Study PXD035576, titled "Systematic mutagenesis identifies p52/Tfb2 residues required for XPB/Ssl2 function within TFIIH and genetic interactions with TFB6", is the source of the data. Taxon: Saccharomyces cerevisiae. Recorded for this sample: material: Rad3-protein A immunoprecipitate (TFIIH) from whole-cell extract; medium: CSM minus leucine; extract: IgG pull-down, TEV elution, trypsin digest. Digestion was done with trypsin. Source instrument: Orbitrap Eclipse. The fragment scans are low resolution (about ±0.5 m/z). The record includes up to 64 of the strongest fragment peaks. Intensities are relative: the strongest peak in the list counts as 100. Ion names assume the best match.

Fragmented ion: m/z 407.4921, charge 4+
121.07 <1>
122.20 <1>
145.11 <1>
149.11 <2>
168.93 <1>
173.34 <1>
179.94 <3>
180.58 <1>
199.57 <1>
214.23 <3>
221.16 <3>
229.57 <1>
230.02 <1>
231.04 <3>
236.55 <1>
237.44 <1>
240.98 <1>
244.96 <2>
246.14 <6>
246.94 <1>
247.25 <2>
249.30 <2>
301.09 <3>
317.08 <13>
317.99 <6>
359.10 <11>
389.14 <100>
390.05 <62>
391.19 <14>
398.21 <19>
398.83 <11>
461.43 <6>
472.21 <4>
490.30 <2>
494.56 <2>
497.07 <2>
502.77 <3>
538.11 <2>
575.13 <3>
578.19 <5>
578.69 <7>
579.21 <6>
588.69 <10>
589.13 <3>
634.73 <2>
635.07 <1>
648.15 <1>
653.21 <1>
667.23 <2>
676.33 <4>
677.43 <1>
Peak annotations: 246.14 [y2], 359.10 [y3], 472.21 [y4], 578.19 [b10++], 634.73 [b11++], 676.33 [b7-NH3], 677.43 [b7-NH3 M+1]
Suggested sequence: GKHSIGLIWYLLAR
Certainty: good, 90%
Modifications: none; Formula: C78H123N21O17; Precursor error: -0.8 ppm; Matched intensity: 10%; Bonds covered: 3 of 13; Neutral mass: 1625.939 Da; Order taken from the database: G1-Y10, A13-R14